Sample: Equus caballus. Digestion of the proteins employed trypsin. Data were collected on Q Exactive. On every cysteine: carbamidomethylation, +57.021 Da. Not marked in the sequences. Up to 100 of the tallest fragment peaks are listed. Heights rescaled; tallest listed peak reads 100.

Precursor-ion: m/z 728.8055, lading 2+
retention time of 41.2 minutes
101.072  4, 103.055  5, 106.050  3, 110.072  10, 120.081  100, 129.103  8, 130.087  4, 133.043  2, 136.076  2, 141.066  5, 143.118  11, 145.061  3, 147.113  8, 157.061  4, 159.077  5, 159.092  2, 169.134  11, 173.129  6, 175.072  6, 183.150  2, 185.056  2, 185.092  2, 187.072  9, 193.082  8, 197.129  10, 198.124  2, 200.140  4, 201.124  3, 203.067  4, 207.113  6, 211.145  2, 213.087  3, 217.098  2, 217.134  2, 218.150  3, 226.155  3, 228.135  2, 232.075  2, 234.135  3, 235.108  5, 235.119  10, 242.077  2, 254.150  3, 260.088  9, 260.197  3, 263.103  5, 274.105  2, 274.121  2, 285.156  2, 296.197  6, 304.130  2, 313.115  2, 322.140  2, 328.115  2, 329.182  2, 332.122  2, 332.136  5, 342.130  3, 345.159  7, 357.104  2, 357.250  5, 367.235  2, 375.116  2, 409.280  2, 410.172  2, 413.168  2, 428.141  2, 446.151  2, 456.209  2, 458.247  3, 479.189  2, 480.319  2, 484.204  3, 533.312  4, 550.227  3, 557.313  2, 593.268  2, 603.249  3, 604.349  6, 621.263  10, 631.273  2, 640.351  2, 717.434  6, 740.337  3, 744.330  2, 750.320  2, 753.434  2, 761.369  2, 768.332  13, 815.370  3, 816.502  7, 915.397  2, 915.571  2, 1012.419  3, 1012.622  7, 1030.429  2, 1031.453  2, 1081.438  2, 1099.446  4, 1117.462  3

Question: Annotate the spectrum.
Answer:
106.050: y1 +S
193.082: y2 +S
235.119: b2 +HP
479.189: b4 +DE
550.227: b5 +A
621.263: b6 +A
768.332: b7 +F
915.397: b8 +F
1030.429: b9 +D
1117.462: b10 +S
175.072: y2-H2O
322.140: y3-H2O
332.136: b3-H2O
603.249: b6-H2O
750.320: b7-H2O
1012.419: b9-H2O
1099.446: b10-H2O
593.268: a6
740.337: a7
342.130: internal-PDE
410.172: internal-FFD
413.168: internal-PDEA
484.204: internal-PDEAA
631.273: internal-PDEAAF
110.072: imm. H
120.081: imm. F

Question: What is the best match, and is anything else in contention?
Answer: HPDEAAFFDSFSS, probability 0.99

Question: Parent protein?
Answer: Fibrinogen A-alpha chain (O97641), residues 409 to 421 (shared; other genes: 2).